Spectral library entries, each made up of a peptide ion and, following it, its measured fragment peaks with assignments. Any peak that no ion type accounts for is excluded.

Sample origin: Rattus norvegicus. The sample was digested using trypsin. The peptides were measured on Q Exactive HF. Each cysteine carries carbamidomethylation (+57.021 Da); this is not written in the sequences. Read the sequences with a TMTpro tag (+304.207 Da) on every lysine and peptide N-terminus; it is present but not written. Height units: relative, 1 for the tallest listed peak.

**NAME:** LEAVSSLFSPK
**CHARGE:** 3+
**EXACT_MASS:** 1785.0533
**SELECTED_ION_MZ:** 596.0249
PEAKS
120.0807   0.294 (imm F)
173.1284   0.017 (int SL-CO)
201.1232   0.012 (int SL)
207.1127   0.030 (int FS-CO)
235.1077   0.037 (int FS)
305.2145   0.040 (cleaved tag)
348.1916   0.011 (int SLF)
390.3031   0.012 (a1)
418.2985   0.066 (b1)
451.3198   0.274 (y1)
547.3406   0.146 (b2)
548.3727   1.000 (y2)
590.3835   0.014 (a3)
600.3647   0.012 (b3-H2O)
618.3780   0.743 (b3)
635.4047   0.267 (y3)
689.4512   0.031 (a4)
717.4467   0.357 (b4)
764.4631   0.030 (y4-H2O)
782.4730   0.157 (y4)
786.4677   0.235 (b5-H2O)
804.4783   0.149 (b5)
863.5157   0.029 (a6)
873.4996   0.500 (b6-H2O)
891.5101   0.214 (b6)
976.5996   0.025 (a7)
986.5840   0.108 (b7-H2O)
1004.5949   0.073 (b7)
1151.6610   0.010 (b8)
Estimated probability: 0.99

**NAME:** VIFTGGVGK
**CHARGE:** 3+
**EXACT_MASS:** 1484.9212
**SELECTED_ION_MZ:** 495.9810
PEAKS
120.0808   0.584 (imm F)
216.0979   0.050 (int TGG)
305.2146   0.341 (cleaved tag)
376.2878   0.087 (a1)
404.2831   0.435 (b1)
451.3200   0.284 (y1)
508.3416   1.000 (y2)
517.3671   0.692 (b2)
664.4352   0.118 (b3)
879.5261   0.062 (b6)
Estimated probability: 0.99

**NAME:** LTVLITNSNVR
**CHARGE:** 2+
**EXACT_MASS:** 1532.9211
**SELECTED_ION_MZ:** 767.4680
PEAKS
175.1189   0.071 (y1)
274.1874   0.013 (y2)
305.2144   0.049 (cleaved tag)
371.2039   0.017 (y3-NH3)
390.3035   0.042 (a1)
418.2983   0.100 (b1)
475.2619   0.017 (y4)
519.3459   0.049 (b2)
572.2777   0.016 (y5-NH3)
589.3053   0.016 (y5)
600.4045   0.015 (b3-H2O)
618.4142   0.071 (b3)
690.3524   0.041 (y6)
731.4985   0.115 (b4)
758.4619   0.031 (precursor-H2O^2+)
803.4368   0.048 (y7)
844.5818   0.063 (b5)
916.5208   0.081 (y8)
945.6296   0.016 (b6)
1015.5886   0.064 (y9)
1116.6371   0.188 (y10)
1260.7476   0.012 (b9)
1533.9277   1.000 (precursor)
Estimated probability: 0.99

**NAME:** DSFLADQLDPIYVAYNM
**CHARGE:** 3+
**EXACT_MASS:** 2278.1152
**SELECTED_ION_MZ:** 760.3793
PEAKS
120.0807   0.464 (imm F)
136.0756   0.495 (imm Y)
150.0583   0.066 (y1)
183.1491   0.293 (int PI-CO)
187.0712   0.079 (int AD)
211.1440   0.232 (int PI)
235.1439   0.065 (int YV-CO)
244.0927   0.123 (int DQ)
247.0747   0.091 (y2-NH3)
263.1390   0.070 (int YV)
264.1013   0.130 (y2)
278.1133   0.077 (int YN)
305.2144   0.114 (cleaved tag)
315.1289   0.076 (int ADQ)
326.1709   0.102 (int LDP)
334.1761   0.071 (int YVA)
357.1765   0.057 (int DQL)
374.2073   0.233 (int PIY)
420.2405   0.106 (b1)
473.2752   0.088 (int PIYV)
489.2340   0.086 (int DPIY)
507.2731   0.154 (b2)
544.3132   0.077 (int PIYVA)
626.3475   0.146 (a3)
636.3318   0.064 (b3-H2O)
654.3416   1.000 (b3)
739.4308   0.104 (a4)
767.4260   0.860 (b4)
838.4626   0.402 (b5)
953.4898   0.379 (b6)
1081.5477   0.220 (b7)
1194.6331   0.142 (b8)
1309.6599   0.338 (b9)
Estimated probability: 0.99

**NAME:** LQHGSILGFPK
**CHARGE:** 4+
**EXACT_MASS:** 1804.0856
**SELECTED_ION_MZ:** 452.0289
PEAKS
110.0712   0.157 (imm H)
120.0807   0.557 (imm F)
195.0875   0.017 (int HG)
305.2144   0.051 (cleaved tag)
548.3726   1.000 (y2)
799.4733   0.017 (a5)
810.4418   0.027 (b5-NH3)
827.4689   0.074 (b5)
912.5582   0.099 (a6)
922.5404   0.015 (b6-H2O)
940.5531   0.063 (b6)
1025.6425   0.042 (a7)
1053.6368   0.036 (b7)
1082.6646   0.039 (a8)
1110.6587   0.148 (b8)
1229.7323   0.068 (a9)
1257.7268   0.044 (b9)
Estimated probability: 0.95